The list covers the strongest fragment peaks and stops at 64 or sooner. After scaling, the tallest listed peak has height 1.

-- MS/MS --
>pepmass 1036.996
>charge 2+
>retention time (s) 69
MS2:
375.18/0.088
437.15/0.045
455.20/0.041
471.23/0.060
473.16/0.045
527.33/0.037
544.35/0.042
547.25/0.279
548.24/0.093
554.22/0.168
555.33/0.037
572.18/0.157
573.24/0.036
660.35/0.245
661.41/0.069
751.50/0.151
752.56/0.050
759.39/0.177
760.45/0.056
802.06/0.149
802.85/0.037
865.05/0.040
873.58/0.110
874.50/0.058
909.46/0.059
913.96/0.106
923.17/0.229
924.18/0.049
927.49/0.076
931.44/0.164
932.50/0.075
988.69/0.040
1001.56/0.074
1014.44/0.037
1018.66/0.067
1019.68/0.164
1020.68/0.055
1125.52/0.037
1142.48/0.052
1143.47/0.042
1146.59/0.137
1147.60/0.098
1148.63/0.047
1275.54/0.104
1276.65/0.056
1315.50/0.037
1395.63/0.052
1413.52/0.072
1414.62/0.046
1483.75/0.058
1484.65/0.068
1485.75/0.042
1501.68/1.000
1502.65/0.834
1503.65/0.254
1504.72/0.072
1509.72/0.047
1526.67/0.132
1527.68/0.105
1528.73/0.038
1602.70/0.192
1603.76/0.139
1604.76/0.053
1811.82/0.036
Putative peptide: VEVE[+14.0157]TPEENTGDVIGDLSR [80%] or VE[+14.0157]VETPEENTGDVIGDLSR [10%]
Localization is not certain.
Explained peaks (best match):
y3	375.18
b4	471.23
y4-NH3	473.16
a5	544.35
y5	547.25
y5 isotope	548.24
b5-H2O	554.22
b5-H2O isotope	555.33
b5	572.18
b5 isotope	573.24
y6	660.35
y6 isotope	661.41
y14^2+	751.50
y7	759.39
y7 isotope	760.45
y15^2+	802.06
y16^2+	873.58
b8-H2O	909.46
y17-H2O^2+	913.96
y17^2+	923.17
b8	927.49
y9	931.44
y9 isotope	932.50
y10-H2O	1014.44
b10-NH3	1125.52
b10	1142.48
b10 isotope	1143.47
y11	1146.59
y11 isotope	1147.60
y12	1275.54
y12 isotope	1276.65
b13-H2O	1395.63
b13	1413.52
b13 isotope	1414.62
y14-H2O	1483.75
y14-NH3	1484.65
y14-NH3 isotope	1485.75
y14	1501.68
y14 isotope	1502.65
b14-NH3	1509.72
b14	1526.67
b14 isotope	1527.68
y15	1602.70
y15 isotope	1603.76
b17	1811.82

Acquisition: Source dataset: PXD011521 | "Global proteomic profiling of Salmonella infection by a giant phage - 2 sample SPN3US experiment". Protease: trypsin. Note that the instrument was LTQ Orbitrap Velos. Fragment tolerance: 0.5 m/z.